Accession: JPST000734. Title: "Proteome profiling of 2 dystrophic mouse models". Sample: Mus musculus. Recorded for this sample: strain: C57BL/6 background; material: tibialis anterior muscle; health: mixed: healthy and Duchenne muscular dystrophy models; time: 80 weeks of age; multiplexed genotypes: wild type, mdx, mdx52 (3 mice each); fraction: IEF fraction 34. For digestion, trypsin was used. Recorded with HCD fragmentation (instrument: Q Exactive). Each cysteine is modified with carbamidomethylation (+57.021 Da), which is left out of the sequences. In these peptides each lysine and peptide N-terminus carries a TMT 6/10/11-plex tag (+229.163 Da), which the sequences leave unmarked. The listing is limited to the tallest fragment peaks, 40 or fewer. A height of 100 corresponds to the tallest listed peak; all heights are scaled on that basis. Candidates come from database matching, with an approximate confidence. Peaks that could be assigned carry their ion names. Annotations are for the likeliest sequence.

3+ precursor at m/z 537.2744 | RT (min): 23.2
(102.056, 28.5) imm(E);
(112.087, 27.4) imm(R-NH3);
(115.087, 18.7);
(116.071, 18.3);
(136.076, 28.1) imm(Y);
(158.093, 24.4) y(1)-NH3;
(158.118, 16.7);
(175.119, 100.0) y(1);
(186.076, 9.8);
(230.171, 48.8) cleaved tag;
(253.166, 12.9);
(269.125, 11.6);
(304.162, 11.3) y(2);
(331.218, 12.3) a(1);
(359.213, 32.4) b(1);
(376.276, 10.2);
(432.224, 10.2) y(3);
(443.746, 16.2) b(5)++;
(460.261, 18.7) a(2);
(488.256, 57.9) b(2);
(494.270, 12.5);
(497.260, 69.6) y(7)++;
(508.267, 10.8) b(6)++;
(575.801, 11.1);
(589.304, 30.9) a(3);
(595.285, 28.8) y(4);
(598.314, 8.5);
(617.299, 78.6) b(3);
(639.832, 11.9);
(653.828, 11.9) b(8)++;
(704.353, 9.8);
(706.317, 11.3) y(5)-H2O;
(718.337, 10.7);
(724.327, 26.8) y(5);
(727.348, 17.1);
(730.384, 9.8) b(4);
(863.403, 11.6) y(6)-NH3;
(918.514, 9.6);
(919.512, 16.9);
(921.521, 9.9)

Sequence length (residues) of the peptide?
The peptide has 10 residues.

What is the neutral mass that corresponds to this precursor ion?
1608.801 Da, i.e. (m/z − 1.00728) × 3.

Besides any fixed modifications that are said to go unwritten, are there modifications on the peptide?
Negative.

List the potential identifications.
* EEELREYQER [secure, 99%]

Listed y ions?
y1, y2, y3, y4, y5 and y7.

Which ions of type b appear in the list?
b1, b2, b3, b4, b5, b6 and b8.

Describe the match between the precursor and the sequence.
Calculated m/z 537.2722 implies an error of +4.2 ppm.